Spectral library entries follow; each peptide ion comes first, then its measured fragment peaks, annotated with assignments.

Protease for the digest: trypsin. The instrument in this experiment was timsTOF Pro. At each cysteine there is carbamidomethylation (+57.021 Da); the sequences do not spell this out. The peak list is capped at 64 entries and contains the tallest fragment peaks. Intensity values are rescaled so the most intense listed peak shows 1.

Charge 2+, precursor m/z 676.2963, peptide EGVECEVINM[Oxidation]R
286.135 0.07 "b3", 290.088 0.06,
328.107 0.06, 387.178 0.09,
389.148 0.10, 397.169 0.20 "b4-H2O",
401.105 0.16, 425.252 0.07,
436.193 1.00 "y3", 437.188 0.12,
448.169 0.08, 454.171 0.06,
461.192 0.08, 466.187 0.08,
469.210 0.12 "y7++", 469.705 0.16,
471.194 0.09, 483.159 0.08,
485.277 0.27 "y4-CH4SO", 500.184 0.06,
525.226 0.06 "y8-NH3++", 525.697 0.07,
533.725 0.17 "y8++", 549.277 0.53 "y4",
550.259 0.16, 553.722 0.06,
557.200 0.14 "b5-H2O", 571.257 0.06,
574.212 0.06, 575.206 0.18 "b5",
583.272 0.06 "y9++", 584.259 0.08,
584.270 0.09, 584.332 0.10,
584.347 0.12 "y5-CH4SO", 586.331 0.07,
586.346 0.06, 596.235 0.09,
602.772 0.06 "y10-H2O++", 611.773 0.08 "y10++",
626.795 0.09, 648.340 0.58 "y5",
654.188 0.06, 654.233 0.08,
667.804 0.07, 669.838 0.06,
686.238 0.12 "b6-H2O", 687.227 0.07,
704.248 0.08 "b6", 713.387 0.28 "y6-CH4SO",
777.383 0.76 "y6", 785.304 0.18 "b7-H2O",
803.308 0.10 "b7", 873.420 0.27 "y7-CH4SO",
916.393 0.07 "b8", 920.343 0.07,
937.415 0.56 "y7", 984.434 0.06,
1002.456 0.10 "y8-CH4SO", 1003.451 0.13,
1048.432 0.07 "y8-H2O", 1049.420 0.06 "y8-NH3",
1066.455 0.48 "y8", 1195.510 0.06
Conf.: 99%

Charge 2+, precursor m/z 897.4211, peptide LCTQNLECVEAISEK
274.113 0.09, 284.158 0.12,
363.184 0.45 "y3", 371.182 0.10,
375.164 0.17 "b3", 410.132 0.10,
436.194 0.09, 485.202 0.09,
511.238 0.09, 547.300 0.20 "y5",
600.221 0.09, 600.249 0.22 "b5-NH3",
617.258 0.29, 617.278 0.14 "b5",
647.347 0.19, 648.342 0.11,
669.301 0.09, 676.346 0.50 "y6",
677.331 0.10, 678.349 0.14,
685.317 0.09, 712.333 0.11 "b6-H2O",
714.324 0.25, 717.261 0.10,
717.716 0.09, 718.200 0.13,
730.346 0.40 "b6", 738.232 0.09,
753.467 0.10, 760.857 0.37 "y13++",
770.122 0.10, 775.411 0.18 "y7",
797.347 0.13, 840.874 0.19 "y14++",
843.410 0.11, 844.364 0.09,
857.310 0.11, 859.393 0.11 "b7",
860.389 0.16, 875.765 0.11,
878.363 0.16, 884.055 0.09,
884.883 0.13, 885.895 0.20,
886.381 0.18, 888.409 0.39 "precursor-H2O++",
890.436 0.09, 899.388 1.00,
935.415 0.10, 935.450 0.32 "y8",
937.441 0.09, 950.429 0.09,
1046.487 0.09 "y9-H2O", 1064.476 0.70 "y9",
1065.494 0.29, 1066.478 0.16,
1149.556 0.11, 1178.347 0.09,
1248.543 0.10, 1291.613 0.10 "y11",
1302.597 0.10, 1318.139 0.11,
1520.691 0.09, 1520.720 0.12 "y13"
Conf.: 99%

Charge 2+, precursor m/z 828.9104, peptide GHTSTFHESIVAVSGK
244.159 0.18, 296.127 0.36 "b3",
296.153 0.15, 348.142 0.17,
383.161 0.27 "b4", 384.668 0.22,
390.228 0.22 "y4", 430.194 0.23,
439.187 0.17, 448.185 0.34,
459.296 0.17, 461.264 0.35 "y5",
462.278 0.16, 463.078 0.17,
560.336 0.35 "y6", 587.247 0.18,
595.144 0.20, 598.780 0.17 "b11++",
599.280 0.21 "b11++ isotope", 614.238 0.17,
620.310 0.15, 625.282 0.17,
631.278 0.44 "b6", 634.024 0.23,
634.809 0.37, 641.278 0.16,
675.423 0.17, 683.835 0.40 "b13++",
689.315 0.25, 705.868 0.24,
718.849 0.19, 727.346 0.16 "b14++",
731.875 0.21 "y14++", 732.373 0.35 "y14++ isotope",
746.856 0.17 "b15-H2O++", 762.452 0.15,
764.868 0.25, 764.921 0.16,
768.334 0.20 "b7", 769.401 0.16,
788.831 0.27, 806.360 0.25,
806.899 0.17, 810.896 0.19,
811.398 0.63, 819.906 0.15 "precursor-H2O++",
820.413 1.00 "precursor-NH3++", 821.373 0.15,
830.785 0.17, 831.355 0.24,
831.390 0.25, 831.452 0.26,
832.073 0.31, 832.529 0.15,
868.280 0.34, 880.435 0.16,
956.403 0.15, 1026.550 0.57 "y10",
1045.558 0.20, 1098.510 0.22,
1212.535 0.18, 1269.576 0.15,
1361.703 0.24 "y13", 1366.669 0.18 "b13"
Conf.: 99%